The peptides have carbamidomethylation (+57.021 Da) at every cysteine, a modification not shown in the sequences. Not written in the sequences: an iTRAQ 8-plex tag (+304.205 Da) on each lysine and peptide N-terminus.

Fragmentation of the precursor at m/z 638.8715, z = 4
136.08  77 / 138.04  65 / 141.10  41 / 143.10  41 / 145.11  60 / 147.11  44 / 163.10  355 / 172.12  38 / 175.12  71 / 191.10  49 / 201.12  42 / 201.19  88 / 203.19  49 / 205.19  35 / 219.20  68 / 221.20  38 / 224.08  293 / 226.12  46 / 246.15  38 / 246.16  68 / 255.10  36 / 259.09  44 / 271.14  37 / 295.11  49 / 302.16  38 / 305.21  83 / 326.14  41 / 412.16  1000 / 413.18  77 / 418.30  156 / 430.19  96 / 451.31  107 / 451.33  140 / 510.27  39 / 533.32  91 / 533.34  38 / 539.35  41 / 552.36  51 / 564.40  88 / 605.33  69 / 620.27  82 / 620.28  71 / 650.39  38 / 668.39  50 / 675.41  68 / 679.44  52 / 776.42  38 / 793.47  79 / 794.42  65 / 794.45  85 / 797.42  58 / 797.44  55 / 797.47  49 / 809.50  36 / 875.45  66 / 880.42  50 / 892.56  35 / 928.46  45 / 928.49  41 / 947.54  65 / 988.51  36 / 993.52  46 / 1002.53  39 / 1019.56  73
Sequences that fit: {"LDFNPGAISTIVQVNDLK": 0.90}
Elemental formula: C101[13C]14H190N28[15N]2O34; Theoretical neutral mass: 2551.4471 Da; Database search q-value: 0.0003; Protein match: Patellin-3 (Ahy_A03g012295, A0A445DT01); Residues: 311-328; Organism: Arachis hypogaea
Fragment annotation: 305.21 (intact tag), 418.30 (b1), 533.32 (b2), 564.40 (y2), 679.44 (y3), 776.42 (b4-H2O), 793.47 (y4), 794.45 (b4), 892.56 (y5), 1002.53 (b7-NH3), 1019.56 (b7)

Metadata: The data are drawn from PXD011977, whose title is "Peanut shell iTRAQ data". The sample originates from Arachis hypogaea. Recorded for this sample: run type: fraction series; material: shell; extract: high-pH reversed-phase peptide fraction; itraq channels: mixed treatment conditions. The proteins were cleaved with trypsin. The peptides were measured on TripleTOF 5600.